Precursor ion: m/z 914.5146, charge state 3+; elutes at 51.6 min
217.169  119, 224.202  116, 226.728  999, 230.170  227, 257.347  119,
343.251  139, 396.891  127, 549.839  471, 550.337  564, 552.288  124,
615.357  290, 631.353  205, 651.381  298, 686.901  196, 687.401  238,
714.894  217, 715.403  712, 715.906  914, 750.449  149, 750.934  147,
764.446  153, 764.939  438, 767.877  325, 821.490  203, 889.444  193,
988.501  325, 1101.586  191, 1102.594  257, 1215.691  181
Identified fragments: 631.353 is y7, 889.444 is y9, 988.501 is y10, 1101.586 is y11, 343.251 is b1, 549.839 is b5^2, 615.357 is b6^2, 714.894 is b9^2, 764.446 is b10^2, 230.170 is intact tag, 550.337 is b5^2 13C, 1102.594 is y11 13C
Best candidate: [TMT6plex]-LK[TMT6plex]PWDMAAGVLIVEEAGGAVTR, 0.90
Elemental formula: C118[13C]8H207N29[15N]2O34S | Theoretical neutral mass: 2740.5352 Da | Precursor mass error: -4.8 ppm | Explained intensity: 37% | Bond coverage: 9 of 21 | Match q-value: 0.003 | Residues whose order the peaks leave open: K2-D5, A7-G9, A16-R22

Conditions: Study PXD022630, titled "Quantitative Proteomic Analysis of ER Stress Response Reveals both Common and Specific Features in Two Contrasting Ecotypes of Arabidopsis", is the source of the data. Sample: Arabidopsis thaliana. Recorded for this sample: material: whole seedlings. Peptides were produced with trypsin as the protease. Instrument: Q Exactive; fragmentation: HCD.